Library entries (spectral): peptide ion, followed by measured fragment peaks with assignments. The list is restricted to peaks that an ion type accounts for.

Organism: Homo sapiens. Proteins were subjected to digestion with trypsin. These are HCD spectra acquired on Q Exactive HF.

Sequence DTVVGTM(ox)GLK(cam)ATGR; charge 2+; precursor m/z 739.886
m/z = 175.119 intensity = 1305 annotation = y1
m/z = 189.087 intensity = 1434 annotation = a2
m/z = 199.071 intensity = 2452 annotation = b2-H2O
m/z = 217.082 intensity = 3853 annotation = b2
m/z = 232.141 intensity = 1256 annotation = y2
m/z = 298.140 intensity = 10000 annotation = b3-H2O
m/z = 316.150 intensity = 4897 annotation = b3
m/z = 333.187 intensity = 1467 annotation = y3
m/z = 404.226 intensity = 2362 annotation = y4
m/z = 415.218 intensity = 704 annotation = b4
m/z = 421.745 intensity = 646 annotation = y8-CH4SO++
m/z = 453.746 intensity = 806 annotation = y8++
m/z = 500.781 intensity = 1521 annotation = y10-CH4SO++
m/z = 504.271 intensity = 777 annotation = y9++
m/z = 523.774 intensity = 1049 annotation = y10-H2O++
m/z = 532.780 intensity = 2423 annotation = y10++
m/z = 550.318 intensity = 1249 annotation = y11-CH4SO++
m/z = 573.306 intensity = 903 annotation = y11-H2O++
m/z = 582.313 intensity = 3357 annotation = y11++
m/z = 589.341 intensity = 2554 annotation = y5
m/z = 702.423 intensity = 709 annotation = y6
m/z = 707.884 intensity = 703 annotation = precursor-CH4SO++
m/z = 759.449 intensity = 4009 annotation = y7
m/z = 842.485 intensity = 1770 annotation = y8-CH4SO
m/z = 906.478 intensity = 1141 annotation = y8
m/z = 943.533 intensity = 1598 annotation = y9-CH4SO
m/z = 1000.553 intensity = 7974 annotation = y10-CH4SO
m/z = 1007.525 intensity = 1257 annotation = y9
m/z = 1046.530 intensity = 570 annotation = y10-H2O
m/z = 1047.527 intensity = 682 annotation = y10-NH3
m/z = 1064.553 intensity = 5195 annotation = y10
m/z = 1099.619 intensity = 2472 annotation = y11-CH4SO
m/z = 1163.617 intensity = 2410 annotation = y11
How sure: 90%

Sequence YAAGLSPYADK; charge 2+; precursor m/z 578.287
m/z = 84.081 intensity = 934 annotation = Imm-K-NH3
m/z = 86.097 intensity = 1578 annotation = Imm-L/I
m/z = 115.087 intensity = 269 annotation = AA-CO internal
m/z = 129.102 intensity = 1277 annotation = y1-H2O
m/z = 130.086 intensity = 251 annotation = y1-NH3
m/z = 136.076 intensity = 10000 annotation = Imm-Y
m/z = 143.081 intensity = 237 annotation = AA internal
m/z = 147.113 intensity = 480 annotation = y1
m/z = 157.097 intensity = 152 annotation = SP-CO internal
m/z = 185.092 intensity = 203 annotation = SP internal
m/z = 200.103 intensity = 246 annotation = AAG internal
m/z = 201.123 intensity = 398 annotation = LS internal
m/z = 207.113 intensity = 6265 annotation = a2
m/z = 233.128 intensity = 445 annotation = PY-CO internal
m/z = 235.108 intensity = 3691 annotation = b2
m/z = 242.150 intensity = 193 annotation = AGL internal
m/z = 244.129 intensity = 183 annotation = y2-H2O
m/z = 261.123 intensity = 699 annotation = PY internal
m/z = 262.141 intensity = 544 annotation = y2
m/z = 297.151 intensity = 148 annotation = y5++
m/z = 306.143 intensity = 276 annotation = b3
m/z = 329.183 intensity = 178 annotation = AGLS internal
m/z = 330.145 intensity = 160 annotation = SPY-H2O internal
m/z = 332.160 intensity = 475 annotation = PYA internal
m/z = 333.177 intensity = 1060 annotation = y3
m/z = 348.154 intensity = 289 annotation = SPY internal
m/z = 363.166 intensity = 138 annotation = b4
m/z = 419.192 intensity = 200 annotation = SPYA internal
m/z = 447.186 intensity = 880 annotation = PYAD internal
m/z = 496.240 intensity = 351 annotation = y4
m/z = 575.284 intensity = 227 annotation = y5-H2O
m/z = 593.292 intensity = 2856 annotation = y5
m/z = 660.336 intensity = 145 annotation = b7
m/z = 662.315 intensity = 178 annotation = y6-H2O
m/z = 680.325 intensity = 1451 annotation = y6
m/z = 793.407 intensity = 237 annotation = y7
m/z = 850.429 intensity = 936 annotation = y8
m/z = 921.467 intensity = 1564 annotation = y9
m/z = 992.501 intensity = 410 annotation = y10
How sure: 99%

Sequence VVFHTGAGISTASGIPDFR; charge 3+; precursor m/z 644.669
m/z = 159.077 intensity = 1203 annotation = TG internal
m/z = 171.150 intensity = 1017 annotation = a2
m/z = 175.119 intensity = 2344 annotation = y1
m/z = 235.108 intensity = 1202 annotation = DF-CO internal
m/z = 263.102 intensity = 1043 annotation = DF internal
m/z = 305.160 intensity = 674 annotation = y2-NH3
m/z = 322.187 intensity = 10000 annotation = y2
m/z = 483.270 intensity = 643 annotation = b4
m/z = 517.241 intensity = 1227 annotation = y4-NH3
m/z = 534.268 intensity = 5000 annotation = y4
m/z = 584.317 intensity = 793 annotation = b5
m/z = 647.352 intensity = 663 annotation = y5
m/z = 704.373 intensity = 3206 annotation = y6
m/z = 712.382 intensity = 902 annotation = b7
m/z = 751.394 intensity = 999 annotation = b8-H2O
m/z = 769.399 intensity = 4956 annotation = b8
m/z = 791.406 intensity = 6440 annotation = y7
m/z = 862.443 intensity = 1653 annotation = y8
m/z = 882.486 intensity = 2277 annotation = b9
m/z = 951.507 intensity = 1309 annotation = b10-H2O
m/z = 963.486 intensity = 939 annotation = y9
m/z = 1050.527 intensity = 538 annotation = y10
How sure: 99%